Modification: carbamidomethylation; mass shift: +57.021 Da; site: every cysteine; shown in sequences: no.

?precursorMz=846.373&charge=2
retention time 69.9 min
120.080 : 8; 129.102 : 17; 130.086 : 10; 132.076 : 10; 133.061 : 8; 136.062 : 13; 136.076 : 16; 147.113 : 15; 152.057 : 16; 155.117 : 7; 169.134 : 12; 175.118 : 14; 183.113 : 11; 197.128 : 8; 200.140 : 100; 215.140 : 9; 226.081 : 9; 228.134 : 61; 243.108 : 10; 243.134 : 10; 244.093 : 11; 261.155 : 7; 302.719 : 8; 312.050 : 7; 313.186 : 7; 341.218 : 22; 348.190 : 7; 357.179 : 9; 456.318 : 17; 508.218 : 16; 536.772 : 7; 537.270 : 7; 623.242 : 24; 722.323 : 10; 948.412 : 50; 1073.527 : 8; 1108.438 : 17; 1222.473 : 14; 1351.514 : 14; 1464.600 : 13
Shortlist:
1. NILENCPEVDCSNK (prob. 99%)
Modified residues: only the fixed ones; Monoisotopic mass: 1690.7291 Da; Share of listed intensity explained: 70%; Protein: Beta-lactamase-related domain-containing protein (lact-9, O62481); Protein positions: 266-279; Species: Caenorhabditis elegans; Order not shown by the fragments: N1-I2, P7-E8
Fragment assignments: 129.102 = y(1)-H2O; 130.086 = y(1)-NH3; 147.113 = y(1); 200.140 = a(2); 215.140 = internal LE-CO; 226.081 = internal EN-H2O; 228.134 = b(2); 243.134 = internal LE; 244.093 = internal EN; 261.155 = y(2); 341.218 = b(3); 348.190 = y(3); 357.179 = internal LEN; 508.218 = y(4); 623.242 = y(5); 722.323 = y(6); 948.412 = y(8); 1108.438 = y(9); 1222.473 = y(10); 1351.514 = y(11); 1464.600 = y(12)

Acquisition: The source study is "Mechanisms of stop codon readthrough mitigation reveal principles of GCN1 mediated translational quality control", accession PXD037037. Species in the dataset: Caenorhabditis elegans and Homo sapiens. The digestion used trypsin. Acquisition details: instrument Q Exactive HF, fragmentation HCD.